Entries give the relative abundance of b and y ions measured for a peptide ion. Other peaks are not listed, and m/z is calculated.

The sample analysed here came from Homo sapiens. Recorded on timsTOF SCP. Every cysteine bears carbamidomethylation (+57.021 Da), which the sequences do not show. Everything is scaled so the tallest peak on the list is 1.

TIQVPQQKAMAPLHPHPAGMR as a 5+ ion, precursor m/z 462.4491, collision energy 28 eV
215.139 : 0.32 "b2"
334.668 : 0.88 "y6++"
434.218 : 0.29 "y4"
451.724 : 0.69 "y8++"
531.271 : 0.63 "y5"
556.793 : 0.82 "y10++"
592.311 : 0.91 "y11++"
657.832 : 1.00 "y12++"
668.330 : 0.28 "y6"
703.895 : 0.13 "b13++"
765.382 : 0.54 "y7"
983.517 : 0.69 "y18++"
1112.578 : 0.34 "y10"

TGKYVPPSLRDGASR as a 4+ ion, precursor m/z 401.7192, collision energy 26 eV
387.714 : 0.90 "y7++"
390.210 : 0.72 "y4"
450.235 : 0.57 "b4"
505.237 : 0.62 "y5"
528.283 : 1.00 "y10++"
550.317 : 0.51 "b10++"

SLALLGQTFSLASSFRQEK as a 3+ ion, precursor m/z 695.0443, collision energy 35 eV
272.160 : 0.97 "b3"
385.245 : 0.63 "b4"
560.315 : 0.13 "y4"
576.804 : 1.00 "y10++"
683.409 : 0.16 "b7"
700.862 : 0.84 "y12++"
707.383 : 0.14 "y5"
793.402 : 0.58 "y14++"
794.416 : 0.96 "y6"
881.448 : 0.39 "y7"
906.486 : 0.33 "y16++"
1152.601 : 0.38 "y10"
1299.669 : 0.13 "y11"

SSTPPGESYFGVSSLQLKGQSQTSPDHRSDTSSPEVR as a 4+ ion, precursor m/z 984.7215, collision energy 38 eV
274.187 : 0.31 "y2"
470.225 : 0.56 "b5"
527.246 : 0.95 "b6"
587.315 : 0.17 "y5"
635.810 : 1.00 "y11++"
656.289 : 0.86 "b7"
1496.690 : 0.14 "b15"